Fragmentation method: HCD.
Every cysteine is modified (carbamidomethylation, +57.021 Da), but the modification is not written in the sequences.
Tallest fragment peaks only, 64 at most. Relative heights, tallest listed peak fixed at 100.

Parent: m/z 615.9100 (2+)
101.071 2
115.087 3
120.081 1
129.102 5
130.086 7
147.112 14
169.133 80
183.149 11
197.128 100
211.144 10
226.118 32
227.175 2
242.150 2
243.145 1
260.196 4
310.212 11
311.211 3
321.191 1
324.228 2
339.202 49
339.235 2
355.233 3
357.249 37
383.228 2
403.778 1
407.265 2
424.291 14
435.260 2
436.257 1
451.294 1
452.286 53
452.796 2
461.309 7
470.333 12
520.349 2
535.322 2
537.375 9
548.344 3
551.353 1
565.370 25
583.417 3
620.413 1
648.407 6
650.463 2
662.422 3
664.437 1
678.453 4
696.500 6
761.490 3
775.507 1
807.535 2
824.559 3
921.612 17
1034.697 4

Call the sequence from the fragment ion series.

A neutral mass of 1229.805 Da follows from the precursor at m/z 615.9100 with charge 2+.

y ions, from the C-terminus, starting at water plus a proton (19.018):
y1 147.112: +128.094 = K
y2 260.196: +113.084 = L/I
y3 357.249: +97.053 = P
y4 470.333: +113.084 = L/I
y5 583.417: +113.084 = L/I
y6 696.500: +113.083 = L/I
y7 824.559: +128.059 = Q
y8 921.612: +97.053 = P
y9 1034.697: +113.085 = L/I
From: last y ion; to: whole peptide (MH+); difference: 196.12 = possibly P + V

For the b series, read from the N-terminus and start from a proton (1.007):
b2 197.128: +196.121 = possibly P + V
b3 310.212: +113.084 = L/I
b4 407.265: +97.053 = P
b5 535.322: +128.057 = Q
b6 648.407: +113.085 = L/I
b7 761.490: +113.083 = L/I

Partial sequence: [gap 196.121]LPQLLLPLK. Leu and Ile weigh the same, so both are written L.

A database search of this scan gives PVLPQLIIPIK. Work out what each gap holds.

Gap 196.121 -> PV (196.121)
Total: 1229.811 Da calculated, 1229.805 Da from the precursor.

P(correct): 0.90
What each peak is:
101.071: imm Q
129.102: y1-H2O
130.086: y1-NH3
147.112: y1
169.133: a2
183.149: LP-CO internal
197.128: b2
211.144: LP internal
226.118: PQ internal
227.175: LI internal
242.150: QL internal
260.196: y2
310.212: b3
324.228: IIP internal
339.202: LPQ internal
355.233: QLI internal
357.249: y3
407.265: b4
452.286: LPQL internal
452.796: y8-NH3 2+
461.309: y8 2+
470.333: y4
535.322: b5
565.370: PQLII internal
583.417: y5
620.413: a6
648.407: b6
662.422: PQLIIP internal
696.500: y6
761.490: b7
807.535: y7-NH3
824.559: y7
921.612: y8
1034.697: y9